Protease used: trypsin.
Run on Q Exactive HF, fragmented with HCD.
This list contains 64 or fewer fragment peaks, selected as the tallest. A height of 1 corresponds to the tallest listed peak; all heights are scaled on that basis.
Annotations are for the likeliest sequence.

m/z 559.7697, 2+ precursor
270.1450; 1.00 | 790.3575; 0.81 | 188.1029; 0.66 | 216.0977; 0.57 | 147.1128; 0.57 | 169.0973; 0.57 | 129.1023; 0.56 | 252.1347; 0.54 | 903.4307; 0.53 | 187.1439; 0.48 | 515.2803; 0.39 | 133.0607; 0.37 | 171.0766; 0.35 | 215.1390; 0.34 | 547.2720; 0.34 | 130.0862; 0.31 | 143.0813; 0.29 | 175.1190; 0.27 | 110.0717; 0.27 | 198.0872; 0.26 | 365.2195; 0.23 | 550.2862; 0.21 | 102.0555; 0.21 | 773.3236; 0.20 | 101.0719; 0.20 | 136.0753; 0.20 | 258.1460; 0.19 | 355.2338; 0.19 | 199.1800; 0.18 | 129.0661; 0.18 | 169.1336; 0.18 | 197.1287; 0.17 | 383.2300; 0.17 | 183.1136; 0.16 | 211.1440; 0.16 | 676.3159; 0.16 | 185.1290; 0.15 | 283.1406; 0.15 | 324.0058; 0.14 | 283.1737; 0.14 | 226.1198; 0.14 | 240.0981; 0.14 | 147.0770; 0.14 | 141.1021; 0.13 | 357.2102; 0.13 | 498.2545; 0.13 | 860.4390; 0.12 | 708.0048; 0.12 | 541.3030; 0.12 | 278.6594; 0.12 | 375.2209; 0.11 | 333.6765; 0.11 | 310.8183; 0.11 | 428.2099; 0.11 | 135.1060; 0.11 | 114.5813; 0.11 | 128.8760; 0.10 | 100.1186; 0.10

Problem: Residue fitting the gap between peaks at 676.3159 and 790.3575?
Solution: The distance between the peaks is 114.0416, which fits the residue mass of asparagine (N), 114.0429.

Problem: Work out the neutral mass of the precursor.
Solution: 1117.525 Da, where the mass equals 2 times (m/z − 1.00728).

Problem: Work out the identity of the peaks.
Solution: 147.1128 (y1); 375.2209 (y3); 547.2720 (y5); 676.3159 (y6); 790.3575 (y7); 216.0977 (b2); 129.1023 (y1-H2O); 130.0862 (y1-NH3); 357.2102 (y3-H2O); 773.3236 (y7-NH3); 198.0872 (b2-H2O); 188.1029 (a2); 102.0555 (imm E)

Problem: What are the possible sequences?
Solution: NTLNEGDEVK
P(correct): 99%
Close rivals: n/a